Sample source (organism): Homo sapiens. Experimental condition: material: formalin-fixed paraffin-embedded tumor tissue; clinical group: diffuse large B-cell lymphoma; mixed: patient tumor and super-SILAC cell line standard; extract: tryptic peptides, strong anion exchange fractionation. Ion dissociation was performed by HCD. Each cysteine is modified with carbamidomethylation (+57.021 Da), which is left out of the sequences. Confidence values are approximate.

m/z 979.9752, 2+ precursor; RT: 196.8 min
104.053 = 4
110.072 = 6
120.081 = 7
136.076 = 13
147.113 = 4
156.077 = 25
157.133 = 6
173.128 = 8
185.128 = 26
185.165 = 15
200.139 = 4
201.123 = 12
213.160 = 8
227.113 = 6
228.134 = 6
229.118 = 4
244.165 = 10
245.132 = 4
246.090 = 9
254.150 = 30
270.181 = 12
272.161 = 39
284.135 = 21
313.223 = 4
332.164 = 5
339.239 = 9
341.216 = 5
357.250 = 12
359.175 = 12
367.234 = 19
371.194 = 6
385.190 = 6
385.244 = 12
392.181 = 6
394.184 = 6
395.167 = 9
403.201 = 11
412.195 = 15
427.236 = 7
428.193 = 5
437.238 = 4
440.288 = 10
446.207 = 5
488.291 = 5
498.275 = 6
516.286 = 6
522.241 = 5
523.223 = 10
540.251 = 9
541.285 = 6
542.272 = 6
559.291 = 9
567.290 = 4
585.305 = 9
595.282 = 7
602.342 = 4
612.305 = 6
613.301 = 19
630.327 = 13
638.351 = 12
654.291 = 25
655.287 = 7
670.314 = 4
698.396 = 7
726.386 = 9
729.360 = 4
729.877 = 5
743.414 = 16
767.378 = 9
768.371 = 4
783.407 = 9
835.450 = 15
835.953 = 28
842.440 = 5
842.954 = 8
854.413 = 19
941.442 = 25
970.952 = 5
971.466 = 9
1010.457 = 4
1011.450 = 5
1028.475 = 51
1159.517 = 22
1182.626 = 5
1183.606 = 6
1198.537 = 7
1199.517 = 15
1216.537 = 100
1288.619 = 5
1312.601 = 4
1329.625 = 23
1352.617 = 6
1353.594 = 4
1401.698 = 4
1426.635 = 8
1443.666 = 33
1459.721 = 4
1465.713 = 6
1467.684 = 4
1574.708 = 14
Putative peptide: LASLMNLGMSSSLNQQGAH (99%)
Modifications: none; Chemical formula: C80H135N25O28S2; Mass error: +0.4 ppm; Intensity explained: 72%; Backbone bonds with an ion: 17 of 18; Precursor neutral mass: 1957.936 Da
Peak labels:
156.077: y1 +H
227.113: y2 +A
284.135: y3 +G
412.195: y4 +Q
540.251: y5 +Q
654.291: y6 +N
767.378: y7 +L
854.413: y8 +S
941.442: y9 +S
1028.475: y10 +S
1159.517: y11 +M
1216.537: y12 +G
1329.625: y13 +L
1443.666: y14 +N
1574.708: y15 +M
185.128: b2 +LA
272.161: b3 +S
385.244: b4 +L
516.286: b5 +M
630.327: b6 +N
743.414: b7 +L
394.184: y4-H2O
395.167: y4-NH3
523.223: y5-NH3
1010.457: y10-H2O
1011.450: y10-NH3
1198.537: y12-H2O
1199.517: y12-NH3
1312.601: y13-NH3
1426.635: y14-NH3
254.150: b3-H2O
367.234: b4-H2O
498.275: b5-H2O
613.301: b6-NH3
726.386: b7-NH3
783.407: b8-NH3
1288.619: b13-NH3
1401.698: b14-H2O
157.133: a2
244.165: a3
357.250: a4
488.291: a5
971.466: precursor-NH3^2
173.128: int(SL-CO)
200.139: int(NL-CO)
201.123: int(SL)
228.134: int(NL)
245.132: int(LM)
246.090: int(MN)
332.164: int(SLM)
359.175: int(LMN)
403.201: int(ASLM)
446.207: int(SLMN)
104.053: immonium M
110.072: immonium H